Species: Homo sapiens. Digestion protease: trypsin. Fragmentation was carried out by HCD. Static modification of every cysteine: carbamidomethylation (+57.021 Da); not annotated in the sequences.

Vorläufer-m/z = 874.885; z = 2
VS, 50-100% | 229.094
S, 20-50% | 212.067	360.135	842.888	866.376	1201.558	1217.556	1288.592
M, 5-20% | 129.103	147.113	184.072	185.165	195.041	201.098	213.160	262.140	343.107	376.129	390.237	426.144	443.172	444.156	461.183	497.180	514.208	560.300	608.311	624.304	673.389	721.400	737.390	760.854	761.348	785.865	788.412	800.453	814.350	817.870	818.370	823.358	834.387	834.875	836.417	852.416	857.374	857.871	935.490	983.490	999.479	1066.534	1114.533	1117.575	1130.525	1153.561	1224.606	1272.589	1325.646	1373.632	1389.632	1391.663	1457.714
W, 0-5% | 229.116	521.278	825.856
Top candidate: NNMTASM[+15.9949]FDLSMKDK (prob. 85%); alternatively NNMTASMFDLSM[+15.9949]KDK (prob. 15%)
Elemental formula: C71H117N19O26S3 | Monoisotopic mass: 1747.7579 Da | Intensity explained: 61% | Cleavages seen: 14 of 14
Peaks accounted for, assuming the first:
y1-H2O: 129.103
y1: 147.113
a2: 201.098
b2-NH3: 212.067
b2: 229.094
y2: 262.140
b3-NH3: 343.107
b3: 360.135
y3: 390.237
b4-H2O: 443.172
b4-NH3: 444.156
b4: 461.183
b5-H2O: 514.208
y4: 521.278
y5: 608.311
y6: 721.400
y13^2: 760.854
y14-CH4SO^2: 785.865
y14^2: 817.870
y14^2 iso1: 818.370
y7: 836.417
parent-CH4SO^2: 842.888
parent-NH3^2: 866.376
y8: 983.490
y9-CH4SO: 1066.534
y9: 1130.525
y10-CH4SO: 1153.561
y10: 1217.556
y11-CH4SO: 1224.606
y11: 1288.592
y12-CH4SO: 1325.646
y12: 1389.632